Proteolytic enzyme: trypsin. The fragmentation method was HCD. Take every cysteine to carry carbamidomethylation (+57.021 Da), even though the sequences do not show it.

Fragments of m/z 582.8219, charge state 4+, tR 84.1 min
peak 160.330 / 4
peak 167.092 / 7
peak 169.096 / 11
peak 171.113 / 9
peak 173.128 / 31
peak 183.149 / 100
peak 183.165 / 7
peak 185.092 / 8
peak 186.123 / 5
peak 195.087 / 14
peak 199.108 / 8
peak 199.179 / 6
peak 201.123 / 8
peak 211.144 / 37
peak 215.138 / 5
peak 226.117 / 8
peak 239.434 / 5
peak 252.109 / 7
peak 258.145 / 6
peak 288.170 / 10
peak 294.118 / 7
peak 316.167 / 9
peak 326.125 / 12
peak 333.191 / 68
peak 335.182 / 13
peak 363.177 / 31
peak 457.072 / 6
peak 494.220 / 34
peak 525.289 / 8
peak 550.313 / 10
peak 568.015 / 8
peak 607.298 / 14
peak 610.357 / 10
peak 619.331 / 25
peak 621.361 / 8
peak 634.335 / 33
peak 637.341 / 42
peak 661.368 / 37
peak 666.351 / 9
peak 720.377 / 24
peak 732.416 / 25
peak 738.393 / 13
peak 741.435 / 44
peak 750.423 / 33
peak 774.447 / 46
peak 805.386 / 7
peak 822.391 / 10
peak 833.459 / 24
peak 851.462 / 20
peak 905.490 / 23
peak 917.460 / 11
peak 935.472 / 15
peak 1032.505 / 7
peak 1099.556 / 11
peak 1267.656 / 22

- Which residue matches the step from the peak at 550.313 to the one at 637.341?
  Observed 87.028, residue mass 87.032, matched to serine (S).

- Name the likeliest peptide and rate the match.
  GKGHGLSITPLPAGHMIGGTIWK
Estimated confidence: high
Other contenders: n/a

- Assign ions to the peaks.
  int(PL-CO) 183.149, y2 333.191, y7 774.447, b7 637.341, y6 661.368, int(PL) 211.144, int(PAGHM) 494.220, b8 750.423, y12++ 634.335, int(LS-CO) 173.128, b4-NH3 363.177, b7-H2O 619.331, b8-H2O 732.416, b9-H2O 833.459, y8 905.490, y12 1267.656, b9 851.462, int(GH) 195.087, int(PAGHMI) 607.298, int(GHM) 326.125, y10 1099.556, b2-NH3 169.096, b6 550.313, y2-NH3 316.167, int(GL) 171.113, int(TP) 199.108, b3-NH3 226.117, int(LS) 201.123, int(GHG) 252.109, int(GH-CO) 167.092, int(GLS) 258.145, int(IT) 215.138, b2 186.123

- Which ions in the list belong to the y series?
  y2, y6, y7, y8, y10 and y12.

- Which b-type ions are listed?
  b2, b6, b7, b8 and b9.